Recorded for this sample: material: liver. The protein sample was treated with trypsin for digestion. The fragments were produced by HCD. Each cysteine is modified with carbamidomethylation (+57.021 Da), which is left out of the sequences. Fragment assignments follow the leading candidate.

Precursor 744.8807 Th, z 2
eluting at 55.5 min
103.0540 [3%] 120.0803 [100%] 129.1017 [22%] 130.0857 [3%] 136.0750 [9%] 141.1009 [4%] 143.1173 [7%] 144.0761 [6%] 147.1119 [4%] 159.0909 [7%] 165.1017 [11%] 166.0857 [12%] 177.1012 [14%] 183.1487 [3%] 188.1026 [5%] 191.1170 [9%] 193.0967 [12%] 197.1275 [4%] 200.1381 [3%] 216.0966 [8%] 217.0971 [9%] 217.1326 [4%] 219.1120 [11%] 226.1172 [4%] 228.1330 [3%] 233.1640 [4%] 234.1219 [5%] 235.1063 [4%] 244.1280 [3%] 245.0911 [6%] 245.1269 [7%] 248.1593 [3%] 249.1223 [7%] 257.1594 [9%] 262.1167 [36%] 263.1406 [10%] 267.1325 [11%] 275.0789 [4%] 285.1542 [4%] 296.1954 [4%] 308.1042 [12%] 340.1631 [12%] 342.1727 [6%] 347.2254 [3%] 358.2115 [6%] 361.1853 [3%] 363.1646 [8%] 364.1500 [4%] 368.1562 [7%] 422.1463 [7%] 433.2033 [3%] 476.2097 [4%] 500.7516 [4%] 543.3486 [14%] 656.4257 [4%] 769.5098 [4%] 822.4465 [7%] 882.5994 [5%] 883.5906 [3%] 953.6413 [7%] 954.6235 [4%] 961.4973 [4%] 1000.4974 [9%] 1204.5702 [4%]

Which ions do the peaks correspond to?
166.09 y1 +F
267.13 y2 +T
262.12 b2 +FN
361.19 b3 +V
476.21 b4 +D
961.50 b8
249.12 y2-18
363.16 y3-18
364.15 y3-17
245.09 b2-17
342.17 b6-18^2
234.12 a2
358.21 internal-PFI
120.08 immonium F

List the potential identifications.
FNVDKPFIFNTF [0.99]

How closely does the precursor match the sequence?
Calc. m/z 744.8797, error +1.3 ppm.

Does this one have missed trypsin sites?
No.

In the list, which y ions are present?
y1 and y2.